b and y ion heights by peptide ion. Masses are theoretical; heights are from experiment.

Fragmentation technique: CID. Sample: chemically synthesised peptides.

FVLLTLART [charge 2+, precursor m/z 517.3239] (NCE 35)
247.144 19 b2
276.167 7 y2
347.204 15 y3
360.228 16 b3
394.255 3 y7(2+)
443.790 18 y8(2+)
457.795 100 b8(2+)
460.288 26 y4
473.312 23 b4
561.336 37 y5
574.360 10 b5
674.420 22 y6
687.444 9 b6
758.481 6 b7
787.504 47 y7
914.582 15 b8

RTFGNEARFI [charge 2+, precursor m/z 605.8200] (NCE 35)
258.156 3 b2
288.648 5 b5(2+)
353.169 4 b6(2+)
388.688 3 b7(2+)
403.711 2 y7(2+)
405.224 3 b3
435.271 5 y3
462.246 6 b4
506.309 100 y4
527.769 4 y9(2+)
540.273 3 b9(2+)
576.289 25 b5
635.351 5 y5
705.331 59 b6
749.394 6 y6
776.369 35 b7
806.416 16 y7
953.484 24 y8
1054.532 39 y9

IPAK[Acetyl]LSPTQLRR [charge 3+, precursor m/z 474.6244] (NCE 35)
429.251 10 y7(2+)
452.287 10 b4
485.793 25 y8(2+)
570.846 25 y9(2+)
606.365 75 y10(2+)
624.377 5 b11(2+)
654.891 100 y11(2+)

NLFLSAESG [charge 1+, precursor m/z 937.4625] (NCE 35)
375.203 18 b3
450.183 4 y5
488.287 19 b4
563.267 16 y6
575.319 17 b5
646.356 33 b6
710.336 21 y7
775.398 100 b7
823.420 5 y8
862.430 99 b8

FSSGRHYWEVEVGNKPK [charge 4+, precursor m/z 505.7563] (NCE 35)
235.108 4 b2
243.655 2 y4(2+)
244.166 3 y2
272.166 7 y5(2+)
322.140 24 b3
336.664 6 b6(2+)
341.159 2 b8(3+)
372.261 2 y3
379.161 2 b4
384.174 2 b9(3+)
386.222 3 y7(2+)
417.196 4 b10(3+)
418.196 7 b7(2+)
435.756 4 y8(2+)
450.235 12 y11(3+)
460.211 12 b11(3+)
486.303 16 y4
493.233 6 b12(3+)
495.921 6 y12(3+)
500.277 18 y9(2+)
511.236 1 b8(2+)
512.241 1 b13(3+)
535.262 2 b5
543.325 42 y5
547.955 2 y13(3+)
566.962 6 y14(3+)
575.757 16 b9(2+)
593.317 10 y10(2+)
595.973 62 y15(3+)
624.983 15 y16(3+)
625.291 70 b10(2+)
642.393 14 y6
672.321 10 b6
674.848 7 y11(2+)
689.812 100 b11(2+)
739.347 5 b12(2+)
767.857 3 b13(2+)
771.436 5 y7
824.879 1 b14(2+)
835.385 2 b7

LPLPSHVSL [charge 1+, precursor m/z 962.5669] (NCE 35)
324.228 2 b3
421.281 27 b4
455.261 8 y4
508.313 12 b5
542.293 2 y5
639.346 88 y6
645.372 21 b6
744.440 100 b7
752.430 18 y7
831.472 22 b8
849.483 15 y8

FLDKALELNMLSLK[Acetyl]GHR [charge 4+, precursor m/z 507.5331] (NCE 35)
175.119 4 y1
185.103 1 y3(2+)
247.145 4 y6(3+)
252.644 1 b4(2+)
261.160 13 b2
270.156 2 y4(2+)
312.178 1 y2
326.698 2 y5(2+)
328.520 1 y8(3+)
344.705 3 b6(2+)
366.534 3 y9(3+)
369.199 5 y3
370.214 13 y6(2+)
376.187 12 b3
404.229 5 y10(3+)
409.226 7 b7(2+)
426.756 20 y7(2+)
447.243 2 y11(3+)
465.768 8 b8(2+)
492.276 29 y8(2+)
522.790 3 b9(2+)
539.305 6 y4
549.298 38 y9(2+)
551.315 8 y14(3+)
575.319 4 b5
588.310 6 b10(2+)
589.658 100 y15(3+)
605.840 19 y10(2+)
618.338 3 b16(3+)
627.352 33 y16(3+)
652.389 3 y5
670.361 13 y11(2+)
688.403 6 b6
726.903 3 y12(2+)
739.421 4 y6
762.422 5 y13(2+)
817.445 14 b7
826.469 2 y14(2+)
858.474 1 b15(2+)
883.983 2 y15(2+)
930.529 1 b8
1044.572 2 b9